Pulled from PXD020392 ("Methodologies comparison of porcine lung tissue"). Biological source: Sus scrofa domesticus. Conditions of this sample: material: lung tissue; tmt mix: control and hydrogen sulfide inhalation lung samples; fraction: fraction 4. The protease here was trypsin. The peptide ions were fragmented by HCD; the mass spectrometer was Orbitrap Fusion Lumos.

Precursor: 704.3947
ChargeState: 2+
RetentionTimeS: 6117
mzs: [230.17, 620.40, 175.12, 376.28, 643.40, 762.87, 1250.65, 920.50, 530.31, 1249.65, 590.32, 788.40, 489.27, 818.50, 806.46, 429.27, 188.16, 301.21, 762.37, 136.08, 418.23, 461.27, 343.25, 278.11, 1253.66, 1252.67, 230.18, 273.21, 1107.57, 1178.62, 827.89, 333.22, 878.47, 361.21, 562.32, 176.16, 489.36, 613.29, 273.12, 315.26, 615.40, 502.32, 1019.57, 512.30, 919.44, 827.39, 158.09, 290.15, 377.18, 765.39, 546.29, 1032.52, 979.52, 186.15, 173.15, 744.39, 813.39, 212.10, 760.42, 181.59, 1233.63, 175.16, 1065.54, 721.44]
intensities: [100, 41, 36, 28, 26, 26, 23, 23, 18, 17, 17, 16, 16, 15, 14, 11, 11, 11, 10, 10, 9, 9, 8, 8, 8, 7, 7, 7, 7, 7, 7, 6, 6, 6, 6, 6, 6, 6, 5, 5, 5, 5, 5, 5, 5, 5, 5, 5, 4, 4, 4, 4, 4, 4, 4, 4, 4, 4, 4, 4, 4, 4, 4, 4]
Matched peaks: immonium Y at 136.08 | y1-17 at 158.09 | y1 at 175.12 | intact tag at 230.17 | y2-17 at 273.12 | a1 at 273.21 | y2 at 290.15 | b1 at 301.21 | int YNV at 377.18 | b2 at 429.27 | a3 at 502.32 | b3-18 at 512.30 | b3 at 530.31 | a4 at 615.40 | b4 at 643.40 | y6 at 765.39 | b5 at 806.46 | y7 at 878.47 | b6 at 920.50 | y8 at 979.52 | b7 at 1019.57 | y9 at 1107.57
Call: [TMT6plex]-AQTLYNVVDR, almost certain
Modifications: a TMT 6/10/11-plex tag on the N-terminus
Chemical formula: C59[13C]4H103N16[15N]O19
Monoisotopic mass: 1406.7721 Da
Precursor mass error: +2.0 ppm
Bond coverage: 9 of 9
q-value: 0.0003
Measured neutral mass: 1406.775 Da